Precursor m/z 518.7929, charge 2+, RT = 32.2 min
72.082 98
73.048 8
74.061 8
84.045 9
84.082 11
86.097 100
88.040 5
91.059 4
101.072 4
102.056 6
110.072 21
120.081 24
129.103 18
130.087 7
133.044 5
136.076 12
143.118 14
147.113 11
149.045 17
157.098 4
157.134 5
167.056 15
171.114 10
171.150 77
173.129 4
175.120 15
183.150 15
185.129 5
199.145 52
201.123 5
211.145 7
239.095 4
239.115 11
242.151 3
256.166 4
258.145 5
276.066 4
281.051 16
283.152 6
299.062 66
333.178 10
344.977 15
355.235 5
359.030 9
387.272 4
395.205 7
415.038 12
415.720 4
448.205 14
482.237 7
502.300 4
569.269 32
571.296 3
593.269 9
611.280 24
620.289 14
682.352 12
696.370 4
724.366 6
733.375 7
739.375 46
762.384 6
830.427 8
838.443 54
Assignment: VVVGISSYGR
How sure: 0.99
PTMs: none
Molecular formula: C46H77N13O14
Calculated mass: 1035.5713 Da
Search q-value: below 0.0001
Neutral mass: 1035.571 Da
Stretches of unproven order: Y8-G9
Ion assignments: 86.097 imm. L/I, 72.082 imm. V, 171.150 a2, 838.443 y8, 199.145 b2, 739.375 y7, 569.269 y5, 129.103 internal VG-CO, 175.120 y1, 143.118 internal GI-CO, 136.076 imm. Y, 682.352 y6, 171.114 internal GI, 395.205 y3, 482.237 y4, 258.145 internal GIS, 355.235 b4, 201.123 internal IS, 173.129 internal IS-CO, 157.098 internal VG, 256.166 internal VVG

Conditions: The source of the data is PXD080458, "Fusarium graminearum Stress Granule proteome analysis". The sample derives from Fusarium graminearum. Conditions of this sample: extract: stress granule-enriched fraction. Protease: trypsin. Acquisition was done on Q Exactive.